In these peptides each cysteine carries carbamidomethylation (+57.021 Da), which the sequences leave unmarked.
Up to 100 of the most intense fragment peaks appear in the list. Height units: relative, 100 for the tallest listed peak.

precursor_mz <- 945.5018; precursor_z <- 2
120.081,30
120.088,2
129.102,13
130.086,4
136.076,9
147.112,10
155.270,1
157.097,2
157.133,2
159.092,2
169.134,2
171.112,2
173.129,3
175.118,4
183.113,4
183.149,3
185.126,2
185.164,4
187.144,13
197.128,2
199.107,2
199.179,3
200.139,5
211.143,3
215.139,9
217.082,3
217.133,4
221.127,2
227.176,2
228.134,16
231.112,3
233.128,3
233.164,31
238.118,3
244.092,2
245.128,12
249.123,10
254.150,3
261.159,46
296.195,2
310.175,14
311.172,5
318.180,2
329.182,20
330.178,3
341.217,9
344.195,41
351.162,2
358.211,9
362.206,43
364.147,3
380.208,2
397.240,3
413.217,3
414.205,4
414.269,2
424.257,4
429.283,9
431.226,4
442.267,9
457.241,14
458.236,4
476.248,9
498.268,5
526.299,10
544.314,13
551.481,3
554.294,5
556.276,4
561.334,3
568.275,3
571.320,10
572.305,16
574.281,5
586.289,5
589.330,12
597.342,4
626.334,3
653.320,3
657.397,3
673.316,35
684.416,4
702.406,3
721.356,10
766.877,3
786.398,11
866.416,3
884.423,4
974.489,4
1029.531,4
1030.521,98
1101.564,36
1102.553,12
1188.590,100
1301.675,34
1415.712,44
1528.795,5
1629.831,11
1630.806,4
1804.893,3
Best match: IFTLNLSAPFISQ[Deamidated]FYK 99%
Modifications: deamidation on Q13
Monoisotopic mass: 1888.9975 Da
Precursor neutral mass: 1888.989 Da
Residues whose order the peaks leave open: I1-F2, P9-F10
Interpreted peaks:
immonium F 120.081
y1-H2O+ 129.102
y1-NH3+ 130.086
immonium Y 136.076
y1+ 147.112
int. TL-CO 187.144
int. TL-H2O 197.128
int. LN-CO 200.139
int. TL 215.139
int. SQ[Deamidated] 217.082
int. PF-CO 217.133
int. FT-CO 221.127
int. LN 228.134
int. FT-H2O 231.112
a2+ 233.164
int. PF 245.128
int. FT 249.123
b2+ 261.159
y2+ 310.175
int. TLN-H2O 311.172
int. TLN 329.182
int. LNL 341.217
b3-H2O+ 344.195
int. PFI 358.211
b3+ 362.206
int. SQ[Deamidated]F 364.147
int. TLNL 442.267
y3+ 457.241
int. FTLN 476.248
a5+ 561.334
y4-H2O+ 568.275
b5-H2O+ 571.320
b5-NH3+ 572.305
int. PFISQ[Deamidated] 574.281
y4+ 586.289
b5+ 589.330
y5+ 673.316
int. PFISQ[Deamidated]F 721.356
y6+ 786.398
y8+ 1030.521
y9+ 1101.564
y10+ 1188.590
y11+ 1301.675
y12+ 1415.712
y13+ 1528.795
y14+ 1629.831

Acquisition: Species of origin: Homo sapiens. Conditions of this sample: run type: fraction series; strain: HEK293; material: cells; dose: 1 mg peptide; fraction: 06. Peptides were produced with trypsin as the protease. Ion dissociation was performed by HCD.